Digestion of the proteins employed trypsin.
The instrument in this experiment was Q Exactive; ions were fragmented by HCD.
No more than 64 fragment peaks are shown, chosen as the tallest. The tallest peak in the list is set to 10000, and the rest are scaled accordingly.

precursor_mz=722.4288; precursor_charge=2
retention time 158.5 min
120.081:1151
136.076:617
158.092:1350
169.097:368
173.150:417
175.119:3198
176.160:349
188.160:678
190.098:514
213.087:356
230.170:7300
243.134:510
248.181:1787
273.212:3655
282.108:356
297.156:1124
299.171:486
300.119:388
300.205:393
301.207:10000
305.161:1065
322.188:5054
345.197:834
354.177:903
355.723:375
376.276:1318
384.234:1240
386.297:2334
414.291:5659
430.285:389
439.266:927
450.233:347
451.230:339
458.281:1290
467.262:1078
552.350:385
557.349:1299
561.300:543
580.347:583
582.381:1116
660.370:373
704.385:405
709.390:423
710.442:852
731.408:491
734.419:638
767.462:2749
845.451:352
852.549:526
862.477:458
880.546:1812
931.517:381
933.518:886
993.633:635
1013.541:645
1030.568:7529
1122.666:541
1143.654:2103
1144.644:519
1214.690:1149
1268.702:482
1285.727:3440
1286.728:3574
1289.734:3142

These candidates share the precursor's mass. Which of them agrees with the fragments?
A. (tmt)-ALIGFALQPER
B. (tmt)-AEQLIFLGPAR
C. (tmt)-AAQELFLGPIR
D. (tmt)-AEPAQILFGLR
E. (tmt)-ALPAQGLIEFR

Final answer: E, (tmt)-ALPAQGLIEFR. Matching b and y ions: 5 for A, 4 for B, 3 for C, 3 for D and 17 for E.

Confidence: confident
Ions assigned:
- 301.207: b1
- 1030.568: y9
- 230.170: whole tag
- 414.291: b2
- 322.188: y2
- 273.212: a1
- 175.119: y1
- 767.462: b6
- 386.297: a2
- 1143.654: y10
- 880.546: b7
- 158.092: y1-NH3
- 120.081: immonium F
- 297.156: internal PAQ
- 582.381: b4
- 467.262: y8²⁺
- 305.161: y2-NH3
- 354.177: internal PAQG
- 933.518: y8
- 710.442: b5
- 1013.541: y9-NH3
- 734.419: y6
- 993.633: b8
- 580.347: internal PAQGLI
- 1122.666: b9
- 852.549: a7
- 243.134: internal IE
- 299.171: internal QGL
- 862.477: y7
- 660.370: y5-NH3
- 169.097: internal PA
- 845.451: y7-NH3
- 451.230: y3